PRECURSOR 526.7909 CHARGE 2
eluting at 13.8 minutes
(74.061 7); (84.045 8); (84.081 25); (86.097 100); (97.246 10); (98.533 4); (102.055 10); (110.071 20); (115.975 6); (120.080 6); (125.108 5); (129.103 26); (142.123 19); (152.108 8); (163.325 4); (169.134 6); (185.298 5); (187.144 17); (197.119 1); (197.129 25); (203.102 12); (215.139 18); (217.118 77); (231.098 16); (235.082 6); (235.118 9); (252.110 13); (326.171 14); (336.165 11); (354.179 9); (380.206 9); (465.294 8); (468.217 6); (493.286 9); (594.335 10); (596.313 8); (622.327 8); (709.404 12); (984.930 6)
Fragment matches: 217.118 is y2 +PT, 354.179 is y3 +H, 468.217 is y4 +N, 596.313 is y5 +K, 709.404 is y6 +I, 215.139 is b2 +LT, 102.055 is y1-H2O, 336.165 is y3-H2O, 197.129 is b2-H2O, 326.171 is b3-H2O, 187.144 is a2, 203.102 is internal TE-CO, 231.098 is internal TE, 235.118 is internal HP, 252.110 is internal NH, 380.206 is internal KNH, 493.286 is internal IKNH, 74.061 is T immonium, 84.045 is E-H2O immonium, 84.081 is K-NH3 immonium, 86.097 is L/I immonium, 110.071 is H immonium
Top hit: LTEIKNHPT (0.99)
Molecular formula: C46H77N13O15
Theoretical neutral mass: 1051.5662 Da
Precursor mass error: +1.0 ppm
Matched intensity: 76%
Cleavages seen: 6 of 8
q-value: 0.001
Residues whose order the peaks leave open: L1-T2, P8-T9

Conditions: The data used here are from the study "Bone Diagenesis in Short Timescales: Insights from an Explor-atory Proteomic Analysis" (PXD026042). Species sampled: Rattus rattus. Exploratory bottom-up proteomics of rat limb bones to see how post-mortem conditions affect bone protein decay over short forensic timescales. Whole carcasses and excised fleshed limbs were exposed on a plastic surface, and defleshed bones were buried in soil. Samples were retrieved at intervals over 28 weeks, with 0-week controls. Sample details: material: limb bone; extract: acid-insoluble guanidine hydrochloride extract. Enzymatic digestion was performed using trypsin. Mass spectrometer: Q Exactive HF.